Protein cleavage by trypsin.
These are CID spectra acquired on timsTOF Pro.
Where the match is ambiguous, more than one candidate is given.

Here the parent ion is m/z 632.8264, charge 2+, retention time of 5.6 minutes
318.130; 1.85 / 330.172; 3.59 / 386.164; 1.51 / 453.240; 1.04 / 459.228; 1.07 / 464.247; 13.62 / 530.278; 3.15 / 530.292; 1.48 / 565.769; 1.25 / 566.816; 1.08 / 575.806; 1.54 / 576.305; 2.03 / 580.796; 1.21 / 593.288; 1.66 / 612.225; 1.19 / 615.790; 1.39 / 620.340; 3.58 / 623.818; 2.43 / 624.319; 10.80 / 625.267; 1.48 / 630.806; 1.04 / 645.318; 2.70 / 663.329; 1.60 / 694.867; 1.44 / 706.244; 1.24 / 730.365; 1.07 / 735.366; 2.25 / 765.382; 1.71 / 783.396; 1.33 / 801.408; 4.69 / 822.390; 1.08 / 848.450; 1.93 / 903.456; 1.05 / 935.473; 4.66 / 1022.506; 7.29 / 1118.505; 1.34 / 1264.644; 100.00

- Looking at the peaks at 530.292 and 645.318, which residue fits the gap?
  Observed difference: 115.026. Matching residue: aspartate (D). Residue mass: 115.027.

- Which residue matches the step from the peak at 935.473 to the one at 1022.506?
  It works out to 87.033, which fits serine (S) (residue mass 87.032).

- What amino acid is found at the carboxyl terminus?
  Lysine, K.

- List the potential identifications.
  * NKSSIDGVPYGK [very high]

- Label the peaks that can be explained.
  * 330.172 = b(3)
* 464.247 = y(4)
* 530.292 = b(5)
* 575.806 = y(11) 2+
* 576.305 = y(11) 2+ M+1
* 620.340 = y(6)
* 623.818 = parent-H2O 2+
* 624.319 = parent-NH3 2+
* 645.318 = b(6)
* 735.366 = y(7)
* 783.396 = b(8)-H2O
* 801.408 = b(8)
* 848.450 = y(8)
* 935.473 = y(9)
* 1022.506 = y(10)
* 1264.644 = parent

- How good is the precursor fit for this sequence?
  The theoretical value, m/z 632.8302, yields a relative error of -6.1 ppm.